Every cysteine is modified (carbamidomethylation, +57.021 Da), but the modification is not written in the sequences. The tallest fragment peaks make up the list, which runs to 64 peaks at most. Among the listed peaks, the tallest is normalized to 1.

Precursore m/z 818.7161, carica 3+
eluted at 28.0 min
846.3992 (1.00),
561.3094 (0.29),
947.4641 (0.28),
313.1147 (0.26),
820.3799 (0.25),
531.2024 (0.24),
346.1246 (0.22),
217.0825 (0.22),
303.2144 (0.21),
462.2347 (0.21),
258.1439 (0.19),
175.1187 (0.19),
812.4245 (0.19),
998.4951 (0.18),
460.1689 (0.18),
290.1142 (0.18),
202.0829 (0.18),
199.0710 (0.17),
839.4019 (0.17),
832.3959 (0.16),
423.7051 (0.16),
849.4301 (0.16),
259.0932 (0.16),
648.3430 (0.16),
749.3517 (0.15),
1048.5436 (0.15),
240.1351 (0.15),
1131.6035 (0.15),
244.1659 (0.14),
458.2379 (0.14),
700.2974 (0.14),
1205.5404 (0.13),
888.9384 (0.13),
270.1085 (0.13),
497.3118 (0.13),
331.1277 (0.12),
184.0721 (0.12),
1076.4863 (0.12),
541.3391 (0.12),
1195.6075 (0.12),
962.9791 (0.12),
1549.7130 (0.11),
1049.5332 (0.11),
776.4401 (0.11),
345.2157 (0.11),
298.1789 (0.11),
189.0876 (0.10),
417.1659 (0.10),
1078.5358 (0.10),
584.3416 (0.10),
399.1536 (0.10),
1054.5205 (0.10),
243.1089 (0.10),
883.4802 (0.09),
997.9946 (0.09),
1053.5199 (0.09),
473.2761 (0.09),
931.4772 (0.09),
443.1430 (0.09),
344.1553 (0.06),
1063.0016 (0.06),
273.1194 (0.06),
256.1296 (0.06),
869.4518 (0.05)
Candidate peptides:
1) [Carbamyl]-ASEEAFVKESKEETPGTEWEK (prob. 99%)
Elemental formula: C106H160N26O41 | Calculated mass: 2453.1234 Da | Intensity explained: 48% | Organism: Homo sapiens | Measured neutral mass: 2453.126 Da | Residues the ladder does not order: A1-S2, E9-K11, G16-E18, W19-K21
Peak annotations: 462.2347 y3 | 749.3517 y6 | 846.3992 y7 | 423.7051 y7(2+) | 947.4641 y8 | 1076.4863 y9 | 1205.5404 y10 | 1549.7130 y13 | 839.4019 y14(2+) | 888.9384 y15(2+) | 997.9946 y17(2+) | 202.0829 b2 | 331.1277 b3 | 460.1689 b4 | 531.2024 b5 | 258.1439 y2-H2O | 1053.5199 y18-H2O(2+) | 184.0721 b2-H2O | 313.1147 b3-H2O | 256.1296 internal TPG | 346.1246 internal SEE | 417.1659 internal SEEA | 473.2761 internal KESK | 700.2974 internal PGTEWE | 998.4951 y17(2+) 13C

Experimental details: The sample analysed here came from Homo sapiens. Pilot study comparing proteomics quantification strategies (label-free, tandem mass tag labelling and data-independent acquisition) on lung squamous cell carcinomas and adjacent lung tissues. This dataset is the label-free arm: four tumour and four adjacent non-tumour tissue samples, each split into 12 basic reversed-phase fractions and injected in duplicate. Experimental condition: material: lung tissue; clinical group: lung squamous cell carcinoma tumor; method: label-free LC-MS/MS, Q Exactive, basic reversed-phase fractionation; fraction: bRPLC fraction 10. Peptides were fragmented with HCD.